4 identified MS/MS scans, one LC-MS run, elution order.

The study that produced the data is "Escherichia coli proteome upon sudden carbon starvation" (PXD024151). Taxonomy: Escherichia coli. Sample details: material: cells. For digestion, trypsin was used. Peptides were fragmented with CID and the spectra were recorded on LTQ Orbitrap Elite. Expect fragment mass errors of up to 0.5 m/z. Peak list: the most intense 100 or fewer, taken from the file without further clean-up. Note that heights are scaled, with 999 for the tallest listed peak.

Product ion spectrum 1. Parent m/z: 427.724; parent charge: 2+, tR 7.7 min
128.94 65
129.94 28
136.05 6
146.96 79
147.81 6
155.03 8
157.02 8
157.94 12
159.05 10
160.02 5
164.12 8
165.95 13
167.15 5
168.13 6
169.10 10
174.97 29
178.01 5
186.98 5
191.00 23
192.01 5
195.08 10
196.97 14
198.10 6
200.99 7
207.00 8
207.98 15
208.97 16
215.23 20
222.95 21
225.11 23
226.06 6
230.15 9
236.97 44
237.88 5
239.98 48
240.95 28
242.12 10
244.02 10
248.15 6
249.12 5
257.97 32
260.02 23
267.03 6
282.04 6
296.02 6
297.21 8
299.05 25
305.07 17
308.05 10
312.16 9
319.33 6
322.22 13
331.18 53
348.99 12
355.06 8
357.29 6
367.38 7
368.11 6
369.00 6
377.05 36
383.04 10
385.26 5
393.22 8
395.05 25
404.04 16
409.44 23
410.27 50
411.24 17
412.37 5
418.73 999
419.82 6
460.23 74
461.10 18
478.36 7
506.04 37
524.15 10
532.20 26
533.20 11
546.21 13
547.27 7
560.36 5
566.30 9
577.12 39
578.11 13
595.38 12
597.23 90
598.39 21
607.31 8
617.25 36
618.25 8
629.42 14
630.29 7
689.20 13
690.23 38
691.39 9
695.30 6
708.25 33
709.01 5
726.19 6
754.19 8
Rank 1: EQHEALK (prob. 0.99)
Cleavages seen: 5 of 6
Taxon: Escherichia coli
Precursor neutral mass: 853.433 Da
Peak annotations:
y1 146.96
y2 260.02
y3 331.18
y4 460.23
y5 597.23
y5^2 299.05
b2 257.97
b3 395.05
y1-H2O 128.94
b2-H2O 239.98
b3-H2O 377.05
b4-H2O 506.04
b5-H2O 577.12
b6-H2O 690.23
p-H2O^2 418.73
y4 13C 461.10
y5 13C 598.39
b6-H2O 13C 691.39

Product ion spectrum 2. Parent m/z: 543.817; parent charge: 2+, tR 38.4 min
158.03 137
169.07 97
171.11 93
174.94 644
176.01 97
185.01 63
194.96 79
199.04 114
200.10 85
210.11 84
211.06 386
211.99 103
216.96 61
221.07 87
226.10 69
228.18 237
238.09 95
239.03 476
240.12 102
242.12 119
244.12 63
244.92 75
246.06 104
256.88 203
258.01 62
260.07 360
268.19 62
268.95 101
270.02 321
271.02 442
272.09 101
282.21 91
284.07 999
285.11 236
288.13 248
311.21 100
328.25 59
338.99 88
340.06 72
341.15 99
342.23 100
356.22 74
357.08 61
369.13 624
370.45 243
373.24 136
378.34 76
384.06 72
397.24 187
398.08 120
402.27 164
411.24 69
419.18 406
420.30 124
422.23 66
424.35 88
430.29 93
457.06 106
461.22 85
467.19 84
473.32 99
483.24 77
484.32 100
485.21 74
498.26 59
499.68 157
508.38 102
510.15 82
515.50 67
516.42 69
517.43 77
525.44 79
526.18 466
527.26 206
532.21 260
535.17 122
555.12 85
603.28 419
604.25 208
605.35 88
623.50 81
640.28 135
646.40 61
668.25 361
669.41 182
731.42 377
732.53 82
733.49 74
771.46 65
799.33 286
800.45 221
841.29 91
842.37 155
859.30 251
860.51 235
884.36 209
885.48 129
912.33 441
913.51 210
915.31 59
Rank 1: ARQQALMLR (prob. 0.99)
Cleavages seen: 8 of 8
Taxon: Escherichia coli
Precursor neutral mass: 1085.619 Da
Peak annotations:
y1 174.94
y2 288.13
y3 419.18
y4 532.21
y5 603.28
y6 731.42
y7 859.30
y7^2 430.29
y8^2 508.38
b2 228.18
b3 356.22
b5 555.12
b6 668.25
b7 799.33
b8 912.33
y1-NH3 158.03
y2-H2O 270.02
y7-NH3 842.37
b2-H2O 210.11
b2-NH3 211.06
b4-NH3 467.19
a3 328.25
y3 13C 420.30
y5 13C 604.25
b6 13C 669.41
y6 13C 732.53
b8 13C 913.51

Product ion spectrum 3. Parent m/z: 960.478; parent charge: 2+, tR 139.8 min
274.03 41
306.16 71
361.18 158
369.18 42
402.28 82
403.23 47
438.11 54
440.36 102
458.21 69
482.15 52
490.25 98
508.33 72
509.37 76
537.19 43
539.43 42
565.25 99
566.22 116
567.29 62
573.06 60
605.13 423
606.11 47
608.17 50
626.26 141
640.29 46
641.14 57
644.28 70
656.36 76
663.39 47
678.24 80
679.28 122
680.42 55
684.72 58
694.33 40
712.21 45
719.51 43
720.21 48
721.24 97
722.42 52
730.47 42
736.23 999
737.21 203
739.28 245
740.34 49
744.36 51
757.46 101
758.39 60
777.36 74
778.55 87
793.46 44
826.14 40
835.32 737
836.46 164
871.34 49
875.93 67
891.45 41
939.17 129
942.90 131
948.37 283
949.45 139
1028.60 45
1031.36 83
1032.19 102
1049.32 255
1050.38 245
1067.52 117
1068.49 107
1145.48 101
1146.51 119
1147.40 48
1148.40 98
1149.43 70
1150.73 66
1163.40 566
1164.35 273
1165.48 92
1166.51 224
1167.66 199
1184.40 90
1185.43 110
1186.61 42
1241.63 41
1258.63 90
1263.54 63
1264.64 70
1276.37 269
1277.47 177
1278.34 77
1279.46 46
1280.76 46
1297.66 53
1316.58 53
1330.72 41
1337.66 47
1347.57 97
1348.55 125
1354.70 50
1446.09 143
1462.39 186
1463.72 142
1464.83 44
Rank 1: GTVSLDALNTLVMDEADR (prob. 0.99)
Cleavages seen: 11 of 17
Taxon: Escherichia coli
Precursor neutral mass: 1918.941 Da
Peak annotations:
y3 361.18
y4 490.25
y5 605.13
y6 736.23
y7 835.32
y8 948.37
y9 1049.32
y10 1163.40
y11 1276.37
y12 1347.57
y13 1462.39
b5 458.21
b7 644.28
b8 757.46
b9 871.34
b12 1184.40
y9-H2O 1031.36
y10-H2O 1145.48
b7-H2O 626.26
b8-H2O 739.28
b11-H2O 1067.52
b12-H2O 1166.51
b13-H2O 1297.66
y5 13C 606.11
y6 13C 737.21
b8-H2O 13C 740.34
b8 13C 758.39
y7 13C 836.46
y8 13C 949.45
y10 13C 1164.35
b12-H2O 13C 1167.66
y11 13C 1277.47

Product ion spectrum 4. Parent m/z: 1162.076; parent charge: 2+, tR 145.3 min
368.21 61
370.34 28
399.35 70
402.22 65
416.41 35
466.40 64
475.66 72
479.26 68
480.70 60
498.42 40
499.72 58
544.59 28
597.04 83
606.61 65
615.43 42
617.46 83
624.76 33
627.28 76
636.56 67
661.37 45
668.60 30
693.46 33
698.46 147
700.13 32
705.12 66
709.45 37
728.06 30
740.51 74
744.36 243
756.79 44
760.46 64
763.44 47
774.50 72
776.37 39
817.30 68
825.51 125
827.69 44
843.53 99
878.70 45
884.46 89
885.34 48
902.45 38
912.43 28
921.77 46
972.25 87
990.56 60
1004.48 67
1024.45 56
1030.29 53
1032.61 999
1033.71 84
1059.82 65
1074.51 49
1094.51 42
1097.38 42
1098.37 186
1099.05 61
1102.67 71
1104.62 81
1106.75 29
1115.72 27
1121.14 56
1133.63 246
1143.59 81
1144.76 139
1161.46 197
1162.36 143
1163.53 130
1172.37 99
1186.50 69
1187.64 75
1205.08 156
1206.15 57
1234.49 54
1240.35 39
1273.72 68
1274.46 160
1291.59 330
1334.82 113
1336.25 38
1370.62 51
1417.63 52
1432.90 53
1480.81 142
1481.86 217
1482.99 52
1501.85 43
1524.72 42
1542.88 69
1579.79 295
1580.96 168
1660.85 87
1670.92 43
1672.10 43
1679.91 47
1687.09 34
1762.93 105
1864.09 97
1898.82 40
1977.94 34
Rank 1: MDVSPDVVFEATPNLFTLDGR (prob. 0.90)
Cleavages seen: 7 of 20
Taxon: Escherichia coli
Precursor neutral mass: 2322.137 Da
Peak annotations:
y9 1032.61
y10 1133.63
y13 1480.81
y14 1579.79
b7 744.36
b8 843.53
b9 990.56
b12 1291.59
b16 1762.93
b17 1864.09
y10-H2O 1115.72
y11-NH3 1187.64
y15-H2O 1660.85
b6-H2O 627.28
b8-H2O 825.51
b12-H2O 1273.72
b13-H2O 1370.62
a6 617.46
y9 13C 1033.71
y14 13C 1580.96